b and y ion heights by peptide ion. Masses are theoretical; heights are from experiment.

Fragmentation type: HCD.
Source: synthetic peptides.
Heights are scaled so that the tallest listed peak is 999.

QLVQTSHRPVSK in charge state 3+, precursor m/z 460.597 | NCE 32
147.113 380 y1
234.145 282 y2
242.150 109 b2
362.217 130 y6 2+
405.733 304 y7 2+
430.266 206 y4
456.257 684 y8 2+
520.286 478 y9 2+
569.820 999 y10 2+
570.325 554 b5
586.367 163 y5
617.339 228 b11 2+
626.362 76 y11 2+
723.426 152 y6
810.458 195 y7
911.506 326 y8

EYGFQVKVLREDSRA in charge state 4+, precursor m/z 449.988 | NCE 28
333.188 70 y3
391.563 20 y10 3+
423.725 30 y7 2+
434.249 60 y11 3+
473.259 70 y8 2+
483.272 150 y12 3+
502.279 999 y13 3+
537.307 130 y9 2+
556.634 60 y14 3+
586.841 190 y10 2+
650.870 150 y11 2+

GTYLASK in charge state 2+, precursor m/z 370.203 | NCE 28
147.113 230 y1
159.076 300 b2
234.145 420 y2
291.168 90 y5 2+
305.182 789 y3
322.140 40 b3
341.692 10 y6 2+
418.266 649 y4
435.224 50 b4
581.329 999 y5

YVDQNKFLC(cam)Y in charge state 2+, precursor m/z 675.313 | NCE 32
182.081 370 y1
263.139 579 b2
342.112 999 y2
378.166 220 b3
455.196 50 y3
506.225 110 b4
602.264 60 y4
620.267 110 b5
730.359 280 y5
748.362 110 b6
844.402 290 y6
895.431 370 b7
972.461 140 y7
1008.515 300 b8
1087.488 529 y8
1168.546 50 b9
1186.556 80 y9

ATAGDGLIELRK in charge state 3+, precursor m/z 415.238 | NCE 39
147.113 70 y1
173.092 320 b2
303.214 100 y2
329.716 80 y5 2+
386.258 20 y6 2+
414.769 60 y7 2+
416.298 639 y3
472.282 20 y8 2+
500.793 40 y9 2+
536.311 20 y10 2+
545.341 929 y4
658.425 999 y5
771.509 120 y6
828.530 270 y7
943.557 80 y8
1000.579 140 y9
1071.616 10 y10

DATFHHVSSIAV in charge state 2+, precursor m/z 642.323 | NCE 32
118.086 380 y1
187.071 159 b2
189.123 666 y2
288.119 127 b3
404.690 190 b7 2+
448.206 476 b8 2+
491.723 999 b9 2+
548.265 222 b10 2+
572.246 222 b5
583.783 190 b11 2+
709.305 476 b6
808.374 428 b7
895.406 174 b8
982.438 380 b9
1095.522 127 b10
1166.559 143 b11

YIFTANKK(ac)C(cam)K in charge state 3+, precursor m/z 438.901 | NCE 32
147.113 400 y1
277.155 90 b2
307.143 210 y2
360.197 170 y5 2+
395.716 370 y6 2+
446.239 819 y7 2+
477.249 480 y3
519.774 999 y8 2+
576.316 160 y9 2+
605.344 260 y4
719.387 490 y5
790.424 779 y6
891.472 420 y7

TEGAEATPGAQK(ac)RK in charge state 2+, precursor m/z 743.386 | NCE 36
231.098 150 b2
288.119 200 b3
359.156 90 b4
413.748 120 y7 2+
464.272 30 y8 2+
473.319 10 y3
488.199 30 b5
559.236 10 b6
601.378 30 y4
628.341 40 y12 2+
660.284 10 b7
672.415 10 y5
729.437 60 y6
826.489 999 y7
927.537 230 y8
998.574 230 y9
1127.617 150 y10
1198.654 30 y11
1255.675 120 y12

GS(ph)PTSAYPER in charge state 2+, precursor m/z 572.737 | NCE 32
175.119 270 y1
401.214 470 y3
460.727 140 y8 2+
564.278 480 y4
635.315 410 y5
722.347 799 y6
823.394 999 y7
920.447 50 y8

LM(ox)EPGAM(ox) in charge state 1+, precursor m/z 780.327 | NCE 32
166.053 130 y1
237.090 60 y2
261.127 70 b2
294.112 80 y3
390.169 60 b3
391.165 999 y4
520.207 50 y5
615.281 40 b6
667.243 20 y6

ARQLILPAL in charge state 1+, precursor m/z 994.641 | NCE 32
228.146 313 b2
300.192 353 y3
356.204 196 b3
413.276 353 y4
469.288 333 b4
582.372 548 b5
695.456 999 b6
863.546 215 b8

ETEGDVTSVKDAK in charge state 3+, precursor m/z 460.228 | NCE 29
147.113 180 y1
218.150 999 y2
231.098 110 b2
324.190 90 y6 2+
333.177 120 y3
374.714 390 y7 2+
424.248 300 y8 2+
461.272 150 y4
481.761 170 y9 2+
510.272 839 y10 2+
560.340 140 y5
574.793 260 y11 2+
625.317 50 y12 2+
647.372 410 y6
748.420 609 y7
847.488 70 y8
962.515 10 y9
1019.537 40 y10

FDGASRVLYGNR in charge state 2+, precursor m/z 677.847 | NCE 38
175.119 340 y1
263.103 100 b2
289.162 20 y2
320.124 160 b3
346.183 70 y3
391.161 40 b4
439.254 20 y7 2+
482.770 20 y8 2+
509.247 140 y4
518.288 10 y9 2+
546.799 999 y10 2+
604.313 20 y11 2+
622.331 150 y5
634.294 50 b6
721.399 170 y6
846.447 50 b8
1009.510 40 b9
1066.532 40 b10
1180.575 50 b11